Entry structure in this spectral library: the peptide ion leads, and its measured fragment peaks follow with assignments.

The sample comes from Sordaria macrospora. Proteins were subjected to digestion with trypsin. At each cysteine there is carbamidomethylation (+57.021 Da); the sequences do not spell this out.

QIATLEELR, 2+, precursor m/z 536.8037
83.061 33
84.045 44 [E-H2O immonium]
86.097 190 [L/I immonium]
129.066 80
145.097 71 [internal AT-CO]
155.081 33 [internal AT-H2O]
169.133 54
173.092 78 [internal AT]
175.119 148 [y(1)]
187.144 91 [internal TL-CO]
196.144 543
197.128 313 [internal TL-H2O]
201.123 68
214.155 459 [a(2)]
215.138 50 [internal TL]
224.139 189 [b(2)-H2O]
225.123 70 [b(2)-NH3]
242.149 99 [b(2)]
268.166 39
271.175 29 [y(2)-NH3]
288.203 287 [y(2)]
295.177 76 [b(3)-H2O]
296.159 77 [b(3)-NH3]
313.186 32 [b(3)]
379.197 138
397.207 109 [b(4)-NH3]
417.245 180 [y(3)]
464.287 40
527.797 284 [precursor-H2O++]
528.282 50
546.288 471 [y(4)]
638.347 32 [b(6)-H2O]
659.372 417 [y(5)]
742.402 33 [y(6)-H2O]
760.420 376 [y(6)]
767.386 46 [b(7)-H2O]
813.448 72 [y(7)-H2O]
831.457 999 [y(7)]
832.449 50
944.536 55 [y(8)]
Est. probability: 0.99

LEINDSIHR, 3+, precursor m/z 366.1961
84.044 24 [E-H2O immonium]
86.097 999 [L/I immonium]
87.055 29 [N immonium]
88.040 17 [D immonium]
102.055 56 [E immonium]
110.072 39 [H immonium]
129.066 22
129.103 22
147.113 16
170.118 18
175.119 140 [y(1)]
183.113 23
197.128 123
211.108 21
215.139 420 [a(2)]
225.123 22 [b(2)-H2O]
228.134 32 [internal IN]
230.076 30 [internal ND]
243.134 127 [b(2)]
295.152 25 [y(2)-NH3]
299.100 20
312.177 166 [y(2)]
339.168 25
343.162 18 [internal IND]
362.673 23 [y(6)-NH3++]
371.185 49 [y(6)++]
419.214 20 [y(7)-NH3++]
425.261 84 [y(3)]
427.728 27 [y(7)++]
434.226 11
483.245 31 [y(8)-H2O++]
512.294 208 [y(4)]
609.312 11 [y(5)-H2O]
627.321 236 [y(5)]
637.307 12
706.325 13
723.351 25 [y(6)-H2O]
724.334 61 [y(6)-NH3]
741.365 439 [y(6)]
752.337 42
Est. probability: 0.99

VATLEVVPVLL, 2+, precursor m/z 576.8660
86.097 999 [L/I immonium]
132.102 269 [y(1)]
143.118 42 [a(2)]
169.133 156 [internal VP-CO]
171.112 72 [b(2)]
197.128 264 [internal VP]
243.133 26 [internal LE]
245.186 382 [y(2)]
254.150 55 [b(3)-H2O]
268.165 28
272.159 56 [b(3)]
296.196 53 [internal VVP]
301.791 53
310.213 159 [internal PVL]
342.203 72 [internal LEV]
344.181 48 [internal TLE]
367.233 64 [b(4)-H2O]
409.281 30 [internal VPVL]
415.218 62 [internal ATLE]
425.240 33 [internal EVVP]
441.312 117 [y(4)]
443.249 64 [internal TLEV]
482.259 28
496.274 128 [b(5)-H2O]
514.287 185 [b(5)]
524.304 31
540.374 31 [y(5)]
542.315 32
568.331 65
585.354 25
595.345 206 [b(6)-H2O]
613.355 337 [b(6)]
623.383 23
694.414 176 [b(7)-H2O]
710.407 89
712.424 225 [b(7)]
791.460 23 [b(8)-H2O]
809.467 102 [b(8)]
890.520 33 [b(9)-H2O]
908.534 27 [b(9)]
Est. probability: 0.99